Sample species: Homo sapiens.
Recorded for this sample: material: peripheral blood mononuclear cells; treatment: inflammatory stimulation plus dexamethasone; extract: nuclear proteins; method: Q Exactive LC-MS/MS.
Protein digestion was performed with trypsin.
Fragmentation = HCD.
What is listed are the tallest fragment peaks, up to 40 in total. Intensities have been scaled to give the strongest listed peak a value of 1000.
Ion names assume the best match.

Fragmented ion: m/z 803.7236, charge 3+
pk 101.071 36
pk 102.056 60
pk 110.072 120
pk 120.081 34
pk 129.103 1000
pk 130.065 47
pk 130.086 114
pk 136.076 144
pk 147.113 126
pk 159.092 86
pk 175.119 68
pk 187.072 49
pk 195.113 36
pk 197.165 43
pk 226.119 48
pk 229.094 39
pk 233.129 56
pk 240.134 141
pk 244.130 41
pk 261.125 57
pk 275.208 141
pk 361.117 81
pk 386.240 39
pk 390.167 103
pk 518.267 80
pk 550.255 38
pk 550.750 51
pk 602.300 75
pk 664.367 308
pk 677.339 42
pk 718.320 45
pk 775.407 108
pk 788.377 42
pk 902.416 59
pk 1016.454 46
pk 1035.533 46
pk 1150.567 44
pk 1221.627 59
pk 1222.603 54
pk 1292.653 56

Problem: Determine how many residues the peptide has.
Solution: It has 20 residues.

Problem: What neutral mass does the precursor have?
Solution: With 1.00728 as the proton mass, (m/z − 1.00728) × 3 = 2408.149 Da.

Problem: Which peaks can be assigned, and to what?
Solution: 147.11 y1 +K | 275.21 y2 +K | 664.37 y5 +PYE | 1035.53 y8 +DKQ | 518.27 y8^2+ | 1150.57 y9 +D | 1221.63 y10 +A | 1292.65 y11 +A | 602.30 b5 | 788.38 b6 +W | 902.42 b7 +N | 1016.45 b8 +N | 129.10 y1-H2O | 130.09 y1-NH3 | 386.24 y3-H2O | 775.41 y6-NH3 | 550.26 b9-H2O^2+ | 550.75 b9-NH3^2+ | 187.07 int GE | 226.12 int QP | 229.09 int NN | 233.13 int PY-CO | 244.13 int DK | 261.13 int PY | 390.17 int PYE | 101.07 imm. Q | 102.06 imm. E | 136.08 imm. Y | 159.09 imm. W

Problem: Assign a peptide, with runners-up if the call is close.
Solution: [+43.0058]-KLGEMWNNTAADDKQPYEKK, high, 99%

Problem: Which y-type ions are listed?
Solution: y1, y2, y5, y8, y9, y10 and y11.

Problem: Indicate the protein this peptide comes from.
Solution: High mobility group protein B1 (HMGB1, P09429), residues 128 to 147.

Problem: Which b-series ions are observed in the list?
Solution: b5, b6, b7 and b8.